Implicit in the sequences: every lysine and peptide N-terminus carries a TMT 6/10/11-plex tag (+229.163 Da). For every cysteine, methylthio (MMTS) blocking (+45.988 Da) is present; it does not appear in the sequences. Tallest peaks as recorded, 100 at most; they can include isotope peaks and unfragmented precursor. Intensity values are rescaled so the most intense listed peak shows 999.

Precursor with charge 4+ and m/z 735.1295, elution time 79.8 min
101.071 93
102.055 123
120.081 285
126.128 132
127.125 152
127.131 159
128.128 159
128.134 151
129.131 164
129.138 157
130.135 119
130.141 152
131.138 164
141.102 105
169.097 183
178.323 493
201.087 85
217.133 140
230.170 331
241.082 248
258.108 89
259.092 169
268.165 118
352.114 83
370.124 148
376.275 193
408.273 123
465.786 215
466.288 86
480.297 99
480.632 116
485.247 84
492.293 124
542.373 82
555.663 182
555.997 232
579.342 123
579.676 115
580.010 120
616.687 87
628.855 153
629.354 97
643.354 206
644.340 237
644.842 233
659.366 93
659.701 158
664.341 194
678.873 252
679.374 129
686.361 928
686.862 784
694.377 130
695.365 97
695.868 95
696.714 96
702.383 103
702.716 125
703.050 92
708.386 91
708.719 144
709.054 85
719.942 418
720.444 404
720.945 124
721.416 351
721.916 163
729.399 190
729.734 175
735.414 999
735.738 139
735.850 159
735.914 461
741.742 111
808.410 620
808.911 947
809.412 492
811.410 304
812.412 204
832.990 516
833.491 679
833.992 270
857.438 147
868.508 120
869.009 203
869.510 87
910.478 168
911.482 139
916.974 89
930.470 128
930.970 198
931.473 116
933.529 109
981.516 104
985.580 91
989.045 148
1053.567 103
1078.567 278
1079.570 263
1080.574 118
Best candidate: EVRVEESTQVGGDPFPAVFGDFLGR, 90%
Formula: C129[13C]4H202N33[15N]O41; Calculated mass: 2936.4871 Da; Precursor mass error: +0.6 ppm; Cleavages seen: 8 of 24; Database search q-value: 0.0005; Protein match: Filamin-C (Flnc, Q8VHX6); Protein positions: 2205-2229; Protein's organism: Mus musculus; Order not fixed by the main ion series: E1-Q9, V10-D13, P14-F15, G20-D21, F22-R25
What each peak is:
101.07  imm(Q)
102.06  imm(E)
120.08  imm(F)
126.13  tag reporter
127.13  tag reporter
127.13  tag reporter
128.13  tag reporter
128.13  tag reporter
129.13  tag reporter
129.14  tag reporter
130.14  tag reporter
130.14  tag reporter
131.14  tag reporter
230.17  tag ion
492.29  y4
644.34  b9^2+
644.84  b9^2+ M+1
664.34  y6
808.41  b13^2+
808.91  b13^2+ M+1
809.41  b13^2+ M+2
811.41  y7
812.41  y7 M+1
910.48  y8
911.48  y8 M+1
930.47  b15^2+
930.97  b15^2+ M+1
931.47  b15^2+ M+2
981.52  y9
1078.57  y10
1079.57  y10 M+1
1080.57  y10 M+2

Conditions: The sample was sourced from Mus musculus. Conditions of this sample: strain: C57BL/6J; material: quadriceps muscle; extract: TiO2 phosphopeptide enrichment (acetyl-lysine flow-through); sex: male; mixed groups: young, aged, aged + Corylin, pooled reference. Proteins were proteolysed with trypsin. The instrument used was Orbitrap Fusion Lumos.